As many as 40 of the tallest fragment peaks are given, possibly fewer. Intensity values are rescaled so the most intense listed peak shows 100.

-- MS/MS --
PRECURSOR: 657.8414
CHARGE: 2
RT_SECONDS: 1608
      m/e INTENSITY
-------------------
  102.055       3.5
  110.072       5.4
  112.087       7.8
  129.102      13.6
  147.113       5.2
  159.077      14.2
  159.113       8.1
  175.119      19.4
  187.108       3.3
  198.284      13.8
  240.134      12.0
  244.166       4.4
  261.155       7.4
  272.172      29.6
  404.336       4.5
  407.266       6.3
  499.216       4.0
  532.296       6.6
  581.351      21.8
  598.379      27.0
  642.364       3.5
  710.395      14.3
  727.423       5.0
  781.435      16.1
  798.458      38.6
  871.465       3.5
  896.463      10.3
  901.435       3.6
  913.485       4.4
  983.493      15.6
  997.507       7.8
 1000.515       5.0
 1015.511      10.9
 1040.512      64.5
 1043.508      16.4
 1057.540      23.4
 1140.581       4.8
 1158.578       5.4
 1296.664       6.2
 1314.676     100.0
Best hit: ASVGSDAEGLRPR
Confidence in the match: firm, 99%
Cleavages seen: 9 of 12 | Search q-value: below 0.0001 | Protein's organism: Schistosoma mansoni | Neutral mass: 1313.668 Da
Peaks accounted for: imm E at 102.055, imm R-NH3 at 112.087, b2 at 159.077, int. SV-CO at 159.113, y1 at 175.119, int. SV at 187.108, b3-H2O at 240.134, y2 at 272.172, b6-H2O at 499.216, y5-NH3 at 581.351, y5 at 598.379, y6-NH3 at 710.395, y6 at 727.423, y7-NH3 at 781.435, y7 at 798.458, y8-NH3 at 896.463, y8 at 913.485, y9-NH3 at 983.493, y9 at 1000.515, a11 at 1015.511, y10-NH3 at 1040.512, b11 at 1043.508, y10 at 1057.540, p at 1314.676

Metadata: Material from Schistosoma mansoni was analysed. Sample details: material: esophageal fragment; time: adult, 45 days after mouse infection. enzyme=trypsin.